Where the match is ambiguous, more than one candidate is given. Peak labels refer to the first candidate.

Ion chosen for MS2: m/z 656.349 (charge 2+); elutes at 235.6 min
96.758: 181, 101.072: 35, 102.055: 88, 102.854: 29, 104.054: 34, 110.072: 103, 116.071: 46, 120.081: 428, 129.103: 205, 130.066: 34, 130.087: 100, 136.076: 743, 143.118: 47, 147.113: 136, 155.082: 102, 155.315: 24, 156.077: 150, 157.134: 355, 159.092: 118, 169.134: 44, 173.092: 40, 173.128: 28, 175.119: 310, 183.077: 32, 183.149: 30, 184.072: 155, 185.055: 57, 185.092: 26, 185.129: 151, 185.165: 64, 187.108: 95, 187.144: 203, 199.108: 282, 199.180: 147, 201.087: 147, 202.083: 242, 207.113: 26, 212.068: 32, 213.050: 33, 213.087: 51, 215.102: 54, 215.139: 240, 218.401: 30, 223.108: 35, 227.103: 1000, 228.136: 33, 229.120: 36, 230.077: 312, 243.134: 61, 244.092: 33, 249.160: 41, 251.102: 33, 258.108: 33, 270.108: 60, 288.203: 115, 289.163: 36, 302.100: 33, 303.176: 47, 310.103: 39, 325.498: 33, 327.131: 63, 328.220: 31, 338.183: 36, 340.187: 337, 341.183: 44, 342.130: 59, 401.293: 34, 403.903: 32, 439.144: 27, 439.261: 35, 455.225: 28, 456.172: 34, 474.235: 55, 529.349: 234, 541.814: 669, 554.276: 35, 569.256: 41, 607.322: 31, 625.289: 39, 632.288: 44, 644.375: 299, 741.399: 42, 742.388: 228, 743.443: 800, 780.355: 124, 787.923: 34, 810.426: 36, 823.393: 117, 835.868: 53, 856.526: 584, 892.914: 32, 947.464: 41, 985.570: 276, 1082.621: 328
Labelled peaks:
175.119  y1 +R
288.203  y2 +L
529.349  y4 +QL
644.375  y5 +D
743.443  y6 +V
856.526  y7 +I
985.570  y8 +E
1082.621  y9 +P
541.814  y9++
230.077  b2 +ND
327.131  b3 +P
456.172  b4 +E
569.256  b5 +I
212.068  b2-H2O
213.050  b2-NH3
310.103  b3-NH3
439.144  b4-NH3
202.083  a2
340.187  int. PEI
342.130  int. DPE
101.072  immonium Q
102.055  immonium E
Candidates:
1) NDPEIVDQLLR - 99%
Mods: none
Chemical formula: C56H94N16O20
Calculated mass: 1310.6830 Da
Intensity explained: 40%
Bonds covered: 8 of 10
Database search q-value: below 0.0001
Residues whose order the peaks leave open: N1-D2, Q8-L9

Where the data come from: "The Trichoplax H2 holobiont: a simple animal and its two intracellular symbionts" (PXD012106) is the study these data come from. Organism(s): Trichoplax sp. H2. Sample conditions: material: whole animals. The proteins underwent trypsin digestion. The instrument was Q Exactive, and the fragmentation method was HCD.